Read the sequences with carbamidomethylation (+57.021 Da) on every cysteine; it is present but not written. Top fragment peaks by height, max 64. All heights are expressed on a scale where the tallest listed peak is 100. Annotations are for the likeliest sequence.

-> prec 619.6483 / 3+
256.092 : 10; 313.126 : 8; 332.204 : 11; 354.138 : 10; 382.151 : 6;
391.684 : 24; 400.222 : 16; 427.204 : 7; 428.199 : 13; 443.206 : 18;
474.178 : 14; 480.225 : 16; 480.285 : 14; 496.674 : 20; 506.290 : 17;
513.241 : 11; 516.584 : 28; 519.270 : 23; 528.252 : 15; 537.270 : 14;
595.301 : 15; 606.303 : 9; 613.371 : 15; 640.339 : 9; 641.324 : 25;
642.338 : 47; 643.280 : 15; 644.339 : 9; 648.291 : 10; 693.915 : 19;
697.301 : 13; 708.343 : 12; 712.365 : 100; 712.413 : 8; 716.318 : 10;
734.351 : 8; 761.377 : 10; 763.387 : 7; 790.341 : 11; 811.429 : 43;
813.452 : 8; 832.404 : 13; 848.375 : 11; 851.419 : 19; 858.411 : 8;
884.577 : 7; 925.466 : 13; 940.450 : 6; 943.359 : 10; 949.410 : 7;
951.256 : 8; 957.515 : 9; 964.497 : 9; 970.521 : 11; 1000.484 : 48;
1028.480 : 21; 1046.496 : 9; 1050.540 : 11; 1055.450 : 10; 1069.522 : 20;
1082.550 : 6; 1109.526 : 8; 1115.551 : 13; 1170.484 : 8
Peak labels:
  354.138 int. THD
  427.204 y3
  506.290 y9^2
  513.241 b4
  528.252 y4
  641.324 y5
  712.365 y6
  811.429 y7
  1028.480 b9-18
  1046.496 b9
Best match: FLHDFEGTVVAITHDR
How sure: fairly confident, 90%
Formula: C84H125N23O25; Error: +0.7 ppm; Share of listed intensity explained: 26%; Backbone bonds with an ion: 7 of 15; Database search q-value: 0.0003; Measured neutral mass: 1855.923 Da

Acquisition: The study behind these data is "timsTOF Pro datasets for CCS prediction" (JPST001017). Sample organism: Escherichia coli. Tryptic digest of E. coli proteins, SCX StageTip fractionation, LC-MS/MS on timsTOF Pro with trapped ion mobility. Sample conditions: run type: fraction series; extract: tryptic digest, SCX StageTip fractionation; fraction: SCX fraction 1. Digest: trypsin. Acquisition instrument: timsTOF Pro.